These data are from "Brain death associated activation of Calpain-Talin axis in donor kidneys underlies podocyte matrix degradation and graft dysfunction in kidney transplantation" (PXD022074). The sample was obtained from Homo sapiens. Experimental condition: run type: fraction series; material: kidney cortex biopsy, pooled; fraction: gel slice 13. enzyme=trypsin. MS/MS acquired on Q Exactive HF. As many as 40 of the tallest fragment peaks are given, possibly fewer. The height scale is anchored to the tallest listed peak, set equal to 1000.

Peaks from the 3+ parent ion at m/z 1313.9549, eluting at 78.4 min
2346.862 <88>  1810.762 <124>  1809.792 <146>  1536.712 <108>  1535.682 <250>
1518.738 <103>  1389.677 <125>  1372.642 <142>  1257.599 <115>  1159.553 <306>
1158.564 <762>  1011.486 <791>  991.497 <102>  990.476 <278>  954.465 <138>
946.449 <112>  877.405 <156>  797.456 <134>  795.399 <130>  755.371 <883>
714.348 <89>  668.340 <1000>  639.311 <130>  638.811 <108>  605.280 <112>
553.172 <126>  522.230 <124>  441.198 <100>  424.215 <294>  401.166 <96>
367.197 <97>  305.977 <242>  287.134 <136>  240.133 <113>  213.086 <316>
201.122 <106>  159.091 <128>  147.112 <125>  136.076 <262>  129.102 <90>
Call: DLD[Carbamidomethyl]KANYLSQALQAGTVWVNC[Carbamidomethyl]YDVFGAQSPFGGYK
Est. probability: 15%
Lower-ranked matches: D[Carbamidomethyl]LDKANYLSQALQAGTVWVNC[Carbamidomethyl]YDVFGAQSPFGGYK, probability 15%; [Carbamidomethyl]-DLDKANYLSQALQAGTVWVNC[Carbamidomethyl]YDVFGAQSPFGGYK, probability 10%
Positional isomers that this scan does not fully resolve.
Annotated peaks (best match):
mz,ion
129.102,y(1)-H2O
136.076,imm Y
147.112,y(1)
159.091,imm W
201.122,a(2)
287.134,int SQA
367.197,y(3)
401.166,b(3)
424.215,y(4)
522.230,int PFGGY
553.172,int NC[Carbamidomethyl]YD
638.811,b(11)++
639.311,b(11)++ iso1
668.340,y(6)
714.348,b(6)
755.371,y(7)
877.405,b(7)
954.465,y(9)
990.476,b(8)
1011.486,y(10)
1158.564,y(11)
1372.642,y(13)
1809.792,y(16)